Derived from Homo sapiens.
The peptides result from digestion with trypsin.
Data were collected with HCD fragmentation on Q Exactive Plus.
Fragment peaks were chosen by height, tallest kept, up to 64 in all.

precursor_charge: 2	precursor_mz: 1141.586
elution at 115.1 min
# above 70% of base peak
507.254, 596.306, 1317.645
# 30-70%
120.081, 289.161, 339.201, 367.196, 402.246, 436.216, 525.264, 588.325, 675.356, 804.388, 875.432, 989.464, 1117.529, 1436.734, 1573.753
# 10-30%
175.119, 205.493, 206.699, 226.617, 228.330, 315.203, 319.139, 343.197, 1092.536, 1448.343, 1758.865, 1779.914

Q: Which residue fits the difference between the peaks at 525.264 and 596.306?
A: Gap of 71.042 observed, consistent with residue mass 71.037 for alanine (A).

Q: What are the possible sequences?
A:
#1 (pyro)-QAALSAALQQSLQNAESWINR - 99%

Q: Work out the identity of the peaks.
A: 175.12 -> y1+; 289.16 -> y2+; 339.20 -> a4+; 343.20 -> internal AALS; 367.20 -> b4+; 402.25 -> y3+; 436.22 -> b5-H2O+; 507.25 -> b6-H2O+; 525.26 -> b6+; 588.33 -> y4+; 596.31 -> b7+; 675.36 -> y5+; 804.39 -> y6+; 875.43 -> y7+; 989.46 -> y8+; 1117.53 -> y9+; 1317.65 -> y11+; 1573.75 -> y13+

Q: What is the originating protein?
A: Disco-interacting protein 2 homolog B (DIP2B, Q9P265), residues 157 to 177.

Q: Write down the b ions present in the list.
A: b4, b6 and b7.

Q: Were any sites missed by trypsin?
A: Zero missed sites.

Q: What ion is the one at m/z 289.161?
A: m/z 289.161 is due to y2+, that is, the last 2 residues (NR), charge 1+.